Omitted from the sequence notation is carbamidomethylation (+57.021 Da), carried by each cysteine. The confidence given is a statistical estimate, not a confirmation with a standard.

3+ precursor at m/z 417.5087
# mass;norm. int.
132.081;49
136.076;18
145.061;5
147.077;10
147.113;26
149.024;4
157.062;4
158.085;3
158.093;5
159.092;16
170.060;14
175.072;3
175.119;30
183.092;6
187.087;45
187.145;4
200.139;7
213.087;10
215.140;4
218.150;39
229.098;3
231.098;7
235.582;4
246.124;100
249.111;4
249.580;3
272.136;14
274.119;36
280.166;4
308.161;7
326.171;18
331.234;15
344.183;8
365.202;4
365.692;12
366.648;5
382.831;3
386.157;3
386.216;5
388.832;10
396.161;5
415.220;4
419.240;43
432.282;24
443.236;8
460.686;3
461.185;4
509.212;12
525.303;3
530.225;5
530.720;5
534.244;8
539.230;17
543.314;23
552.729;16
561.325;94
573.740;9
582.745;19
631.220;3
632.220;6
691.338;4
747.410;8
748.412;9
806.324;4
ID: SSGVEFYGPNR with a calcium ion in place of two protons (+37.947 Da) (unlocalised), probability 0.40
Neutral mass: 1249.504 Da
Explained peaks: y1 = 175.119 | imm. Y = 136.076 | y2-NH3 = 272.136 | a2 = 147.077 | y4 = 443.236 | y3 = 386.216 | y1-NH3 = 158.093 | b2-H2O = 157.062 | y7²⁺ isotope = 461.185 | y7²⁺ = 460.686 | b2 = 175.072

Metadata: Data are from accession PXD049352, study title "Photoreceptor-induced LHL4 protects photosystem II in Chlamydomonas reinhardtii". Sampled organism(s): Chlamydomonas reinhardtii. Digestion enzyme: trypsin. The instrument used was Orbitrap Exploris 480.